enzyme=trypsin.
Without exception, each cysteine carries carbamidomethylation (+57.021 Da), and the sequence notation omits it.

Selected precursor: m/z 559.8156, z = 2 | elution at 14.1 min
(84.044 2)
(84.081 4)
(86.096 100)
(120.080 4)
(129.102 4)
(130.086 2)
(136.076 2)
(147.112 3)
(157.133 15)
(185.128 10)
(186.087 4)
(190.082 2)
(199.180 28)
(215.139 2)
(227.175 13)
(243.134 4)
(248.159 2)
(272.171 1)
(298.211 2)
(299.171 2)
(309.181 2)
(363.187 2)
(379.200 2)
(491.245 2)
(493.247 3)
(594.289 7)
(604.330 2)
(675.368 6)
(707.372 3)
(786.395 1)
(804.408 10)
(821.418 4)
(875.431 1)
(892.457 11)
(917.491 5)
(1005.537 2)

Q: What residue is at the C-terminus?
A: The residue is lysine (K).

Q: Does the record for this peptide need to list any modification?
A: No, there is none to report.

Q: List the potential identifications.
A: ILANITNMTK
Estimated probability: 99%

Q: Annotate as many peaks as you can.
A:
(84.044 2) none
(84.081 4) imm(K-NH3)
(86.096 100) imm(L/I)
(120.080 4) none
(129.102 4) y1-H2O
(130.086 2) y1-NH3
(136.076 2) none
(147.112 3) y1
(157.133 15) int(LA-CO)
(185.128 10) int(LA)
(186.087 4) int(AN)
(190.082 2) none
(199.180 28) a2
(215.139 2) int(IT)
(227.175 13) b2
(243.134 4) none
(248.159 2) y2
(272.171 1) none
(298.211 2) b3
(299.171 2) int(LAN)
(309.181 2) none
(363.187 2) none
(379.200 2) y3
(491.245 2) none
(493.247 3) y4
(594.289 7) y5
(604.330 2) none
(675.368 6) none
(707.372 3) y6
(786.395 1) none
(804.408 10) none
(821.418 4) y7
(875.431 1) y8-NH3
(892.457 11) y8
(917.491 5) none
(1005.537 2) y9